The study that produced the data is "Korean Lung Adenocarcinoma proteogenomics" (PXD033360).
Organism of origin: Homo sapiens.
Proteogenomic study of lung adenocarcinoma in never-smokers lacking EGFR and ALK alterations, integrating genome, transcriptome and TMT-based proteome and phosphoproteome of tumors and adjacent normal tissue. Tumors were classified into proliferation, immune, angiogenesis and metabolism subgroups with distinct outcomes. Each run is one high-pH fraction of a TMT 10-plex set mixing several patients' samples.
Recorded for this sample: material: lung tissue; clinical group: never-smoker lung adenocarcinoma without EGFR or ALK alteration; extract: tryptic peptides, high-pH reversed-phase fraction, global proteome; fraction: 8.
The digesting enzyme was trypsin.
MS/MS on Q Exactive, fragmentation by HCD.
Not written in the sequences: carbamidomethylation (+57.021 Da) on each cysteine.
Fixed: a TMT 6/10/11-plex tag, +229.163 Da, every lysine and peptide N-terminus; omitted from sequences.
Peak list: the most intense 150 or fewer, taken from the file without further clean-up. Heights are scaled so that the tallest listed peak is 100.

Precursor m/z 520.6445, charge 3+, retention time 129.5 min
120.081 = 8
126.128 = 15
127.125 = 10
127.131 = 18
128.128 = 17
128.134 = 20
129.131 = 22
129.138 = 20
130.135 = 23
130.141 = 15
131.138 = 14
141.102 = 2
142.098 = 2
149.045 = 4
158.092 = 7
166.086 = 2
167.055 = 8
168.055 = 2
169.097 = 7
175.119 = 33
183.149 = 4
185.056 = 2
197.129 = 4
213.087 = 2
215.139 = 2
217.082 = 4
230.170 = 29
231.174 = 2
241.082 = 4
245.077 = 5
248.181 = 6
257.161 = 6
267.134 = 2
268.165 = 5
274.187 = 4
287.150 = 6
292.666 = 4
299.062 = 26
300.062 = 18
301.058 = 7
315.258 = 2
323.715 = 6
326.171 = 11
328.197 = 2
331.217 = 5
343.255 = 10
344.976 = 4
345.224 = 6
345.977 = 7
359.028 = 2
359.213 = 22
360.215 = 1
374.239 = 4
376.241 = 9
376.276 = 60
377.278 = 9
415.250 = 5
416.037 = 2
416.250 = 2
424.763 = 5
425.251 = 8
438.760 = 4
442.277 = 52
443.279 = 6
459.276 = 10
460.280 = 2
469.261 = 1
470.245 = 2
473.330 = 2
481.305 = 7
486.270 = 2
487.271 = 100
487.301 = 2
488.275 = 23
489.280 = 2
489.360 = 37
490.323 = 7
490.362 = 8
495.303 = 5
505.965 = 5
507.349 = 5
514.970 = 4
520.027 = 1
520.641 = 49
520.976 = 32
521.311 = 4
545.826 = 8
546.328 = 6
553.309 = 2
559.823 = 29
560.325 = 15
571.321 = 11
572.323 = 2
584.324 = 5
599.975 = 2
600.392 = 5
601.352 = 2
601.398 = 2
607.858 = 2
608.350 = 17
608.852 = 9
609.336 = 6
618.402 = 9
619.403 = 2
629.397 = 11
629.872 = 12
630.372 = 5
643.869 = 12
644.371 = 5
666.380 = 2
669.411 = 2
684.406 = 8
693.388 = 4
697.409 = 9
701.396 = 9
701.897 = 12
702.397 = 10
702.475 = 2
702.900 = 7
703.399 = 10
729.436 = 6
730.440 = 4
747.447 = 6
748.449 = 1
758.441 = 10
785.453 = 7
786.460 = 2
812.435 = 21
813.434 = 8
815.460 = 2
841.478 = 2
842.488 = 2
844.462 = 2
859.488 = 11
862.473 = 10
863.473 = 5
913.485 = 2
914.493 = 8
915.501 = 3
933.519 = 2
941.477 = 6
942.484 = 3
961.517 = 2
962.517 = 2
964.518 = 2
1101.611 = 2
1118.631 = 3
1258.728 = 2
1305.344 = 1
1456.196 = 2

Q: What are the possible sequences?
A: LFRETIEPAVR - good

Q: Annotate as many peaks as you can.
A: 175.119 = y1, 274.187 = y2, 345.224 = y3, 442.277 = y4, 571.321 = y5, 684.406 = y6, 785.453 = y7, 914.493 = y8, 609.336 = y10 2+, 343.255 = b1, 490.323 = b2, 323.715 = b3 2+, 438.760 = b5 2+, 495.303 = b6 2+, 1118.631 = b7, 559.823 = b7 2+, 608.350 = b8 2+, 643.869 = b9 2+, 158.092 = y1-NH3, 257.161 = y2-NH3, 328.197 = y3-NH3, 425.251 = y4-NH3, 553.309 = y5-H2O, 629.397 = b3-NH3, 758.441 = b4-NH3, 859.488 = b5-NH3, 1101.611 = b7-NH3, 315.258 = a1, 514.970 = parent-NH3 3+, 520.641 = parent 3+, 268.165 = int. PAV, 120.081 = immonium F, 230.170 = cleaved tag, 126.128 = reporter ion, 127.125 = reporter ion, 127.131 = reporter ion, 128.128 = reporter ion, 128.134 = reporter ion, 129.131 = reporter ion, 129.138 = reporter ion, 130.135 = reporter ion, 130.141 = reporter ion, 131.138 = reporter ion, 231.174 = cleaved tag M+1, 443.279 = y4 M+1, 520.976 = parent 3+ M+1, 521.311 = parent 3+ M+2, 560.325 = b7 2+ M+1, 572.323 = y5 M+1, 608.852 = b8 2+ M+1, 644.371 = b9 2+ M+1, 786.460 = y7 M+1, 915.501 = y8 M+1
Further peaks fit a co-eluting peptide: EQPLDEELK [z=3] - 376.276 = y1, 487.271 = b2, 489.360 = y2, 584.324 = b3, 618.402 = y3, 697.409 = b4, 747.447 = y4, 812.435 = b5, 862.473 = y5, 941.477 = b6